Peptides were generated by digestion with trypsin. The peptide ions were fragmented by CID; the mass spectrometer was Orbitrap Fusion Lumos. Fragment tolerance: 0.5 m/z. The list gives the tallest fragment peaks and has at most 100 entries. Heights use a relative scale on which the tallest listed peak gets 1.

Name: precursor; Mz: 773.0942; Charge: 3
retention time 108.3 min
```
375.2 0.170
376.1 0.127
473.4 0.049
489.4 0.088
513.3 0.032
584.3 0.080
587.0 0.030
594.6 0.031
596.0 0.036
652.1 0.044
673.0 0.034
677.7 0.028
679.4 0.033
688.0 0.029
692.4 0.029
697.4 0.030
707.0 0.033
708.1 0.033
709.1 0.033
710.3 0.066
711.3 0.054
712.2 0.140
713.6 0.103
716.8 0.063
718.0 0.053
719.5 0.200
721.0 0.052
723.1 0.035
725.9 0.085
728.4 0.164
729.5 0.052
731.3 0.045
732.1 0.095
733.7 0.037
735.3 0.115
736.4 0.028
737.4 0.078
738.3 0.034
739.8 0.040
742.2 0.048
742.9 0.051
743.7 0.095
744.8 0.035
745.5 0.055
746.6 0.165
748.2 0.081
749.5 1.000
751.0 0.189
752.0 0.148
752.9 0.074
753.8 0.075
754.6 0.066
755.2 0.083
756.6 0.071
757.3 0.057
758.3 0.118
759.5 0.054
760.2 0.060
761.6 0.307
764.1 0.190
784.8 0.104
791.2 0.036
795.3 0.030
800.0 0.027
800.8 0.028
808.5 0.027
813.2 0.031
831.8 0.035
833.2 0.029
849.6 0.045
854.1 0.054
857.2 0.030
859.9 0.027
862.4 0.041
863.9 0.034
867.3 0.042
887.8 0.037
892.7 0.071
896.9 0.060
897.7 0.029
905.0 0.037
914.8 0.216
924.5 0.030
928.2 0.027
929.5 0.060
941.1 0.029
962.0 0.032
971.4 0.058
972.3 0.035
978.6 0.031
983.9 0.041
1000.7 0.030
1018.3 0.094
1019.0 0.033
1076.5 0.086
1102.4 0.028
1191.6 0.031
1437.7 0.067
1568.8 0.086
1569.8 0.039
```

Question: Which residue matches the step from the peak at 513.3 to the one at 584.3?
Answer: Difference 71.0, in line with alanine (A) (residue mass 71.0).

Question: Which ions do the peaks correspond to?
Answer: 375.2 (y4²⁺); 489.4 (y2); 513.3 (b3); 584.3 (b4); 712.2 (b5); 719.5 (b11-H2O²⁺); 728.4 (b11²⁺); 749.5 (y4); 784.8 (b12²⁺); 862.4 (y5); 914.8 (b14²⁺); 929.5 (b7); 1076.5 (b8); 1191.6 (b9); 1568.8 (b12); 1569.8 (b12 M+1)

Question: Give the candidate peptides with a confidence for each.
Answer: (tmt)-LGLAQGC(cam)FDYTIPYIK(tmt) [99%]

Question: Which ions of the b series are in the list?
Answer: b3, b4, b5, b7, b8, b9, b11, b12 and b14.

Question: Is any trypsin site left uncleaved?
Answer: None present.

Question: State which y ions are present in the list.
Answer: y2, y4 and y5.

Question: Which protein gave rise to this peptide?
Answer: Short/branched chain specific acyl-CoA dehydrogenase, mitochondrial (Acadsb, Q9DBL1), residues 302 to 317.